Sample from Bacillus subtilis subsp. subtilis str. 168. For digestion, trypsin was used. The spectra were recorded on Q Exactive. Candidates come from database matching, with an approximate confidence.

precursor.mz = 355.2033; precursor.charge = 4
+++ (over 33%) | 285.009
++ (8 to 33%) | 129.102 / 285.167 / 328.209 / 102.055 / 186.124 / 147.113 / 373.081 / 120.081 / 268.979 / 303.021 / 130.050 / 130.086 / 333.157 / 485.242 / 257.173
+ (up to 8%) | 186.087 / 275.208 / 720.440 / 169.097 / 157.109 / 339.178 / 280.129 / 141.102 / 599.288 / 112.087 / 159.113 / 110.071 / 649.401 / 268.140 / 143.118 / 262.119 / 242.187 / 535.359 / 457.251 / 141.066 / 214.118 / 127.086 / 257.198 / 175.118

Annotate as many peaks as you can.
y1 +K (147.113); y2 +K (275.208); y4 +FL (535.359); y5 +N (649.401); y6 +A (720.440); b2 +RQ (285.167); b4 +AE (485.242); b5 +N (599.288); y1-H2O (129.102); y1-NH3 (130.086); y2-H2O (257.198); b2-NH3 (268.140); b3-NH3 (339.178); a2 (257.173); a3 (328.209); a4 (457.251); internal-ANF (333.157); imm E (102.055); imm R-NH3 (112.087); imm F (120.081)

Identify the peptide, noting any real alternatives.
RQAENVANFLKK
Confidence: confident, 99%
Runners-up: none

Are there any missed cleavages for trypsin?
missed=2; after R1 and K11.